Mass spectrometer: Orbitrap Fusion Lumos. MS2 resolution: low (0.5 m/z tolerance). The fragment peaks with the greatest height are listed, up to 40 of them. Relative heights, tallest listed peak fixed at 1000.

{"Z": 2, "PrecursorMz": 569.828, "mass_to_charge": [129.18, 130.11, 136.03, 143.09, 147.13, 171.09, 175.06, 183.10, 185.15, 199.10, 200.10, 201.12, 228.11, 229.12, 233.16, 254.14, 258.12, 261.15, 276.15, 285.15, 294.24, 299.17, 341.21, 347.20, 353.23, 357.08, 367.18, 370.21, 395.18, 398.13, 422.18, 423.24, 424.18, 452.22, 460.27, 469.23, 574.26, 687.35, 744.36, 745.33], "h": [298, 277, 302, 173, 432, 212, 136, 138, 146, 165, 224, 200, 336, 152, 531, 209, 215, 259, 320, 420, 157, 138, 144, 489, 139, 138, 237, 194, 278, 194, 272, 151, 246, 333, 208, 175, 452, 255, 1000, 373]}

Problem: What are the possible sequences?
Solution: (-17.03)-QGLLGINIAEK
ID confidence: 99%
Other candidates: none found

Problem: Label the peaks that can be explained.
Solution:
* 147.13 = y1
* 254.14 = a3
* 258.12 = y2-H2O
* 276.15 = y2
* 347.20 = y3
* 367.18 = a4
* 395.18 = b4
* 424.18 = a5
* 452.22 = b5
* 460.27 = y4
* 574.26 = y5
* 687.35 = y6
* 744.36 = y7
* 745.33 = y7 M+1

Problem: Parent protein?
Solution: Long-chain specific acyl-CoA dehydrogenase, mitochondrial (Acadl, P51174), residues 96 to 106.